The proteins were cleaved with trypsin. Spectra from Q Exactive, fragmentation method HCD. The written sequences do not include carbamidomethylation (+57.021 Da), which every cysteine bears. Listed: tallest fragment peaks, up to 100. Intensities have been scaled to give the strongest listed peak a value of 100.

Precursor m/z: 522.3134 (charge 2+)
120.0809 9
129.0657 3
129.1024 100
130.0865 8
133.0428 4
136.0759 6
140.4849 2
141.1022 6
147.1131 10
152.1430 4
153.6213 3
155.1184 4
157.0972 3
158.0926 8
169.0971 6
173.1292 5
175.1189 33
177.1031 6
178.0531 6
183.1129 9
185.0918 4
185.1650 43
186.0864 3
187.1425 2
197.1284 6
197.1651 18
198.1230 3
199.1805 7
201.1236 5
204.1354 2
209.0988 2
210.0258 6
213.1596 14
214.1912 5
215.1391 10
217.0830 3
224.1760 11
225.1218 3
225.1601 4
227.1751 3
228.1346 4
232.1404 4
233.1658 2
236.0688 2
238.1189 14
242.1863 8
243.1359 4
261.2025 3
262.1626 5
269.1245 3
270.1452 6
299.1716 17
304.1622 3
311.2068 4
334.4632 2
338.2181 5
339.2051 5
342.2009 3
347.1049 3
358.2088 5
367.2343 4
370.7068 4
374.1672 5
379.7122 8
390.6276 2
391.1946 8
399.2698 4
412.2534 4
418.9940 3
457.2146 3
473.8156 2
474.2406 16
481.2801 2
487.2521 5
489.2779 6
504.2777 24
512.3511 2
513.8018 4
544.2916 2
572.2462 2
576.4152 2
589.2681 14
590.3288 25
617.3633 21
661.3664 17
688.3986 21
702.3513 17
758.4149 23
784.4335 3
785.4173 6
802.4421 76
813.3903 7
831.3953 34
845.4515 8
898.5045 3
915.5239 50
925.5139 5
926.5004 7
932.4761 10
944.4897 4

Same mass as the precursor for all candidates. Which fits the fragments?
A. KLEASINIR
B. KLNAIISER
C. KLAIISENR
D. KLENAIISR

Candidate B.

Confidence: very high
Fragment matches: 175.1189 y1, 304.1622 y2, 391.1946 y3, 504.2777 y4, 617.3633 y5, 688.3986 y6, 802.4421 y7, 915.5239 y8, 242.1863 b2, 158.0926 y1-NH3, 374.1672 y3-NH3, 487.2521 y4-NH3, 784.4335 y7-H2O, 785.4173 y7-NH3, 898.5045 y8-NH3, 224.1760 b2-H2O, 225.1601 b2-NH3, 338.2181 b3-H2O, 339.2051 b3-NH3, 262.1626 b5-NH3(2+), 214.1912 a2, 513.8018 precursor-NH3(2+), 299.1716 internal LNA, 412.2534 internal LNAI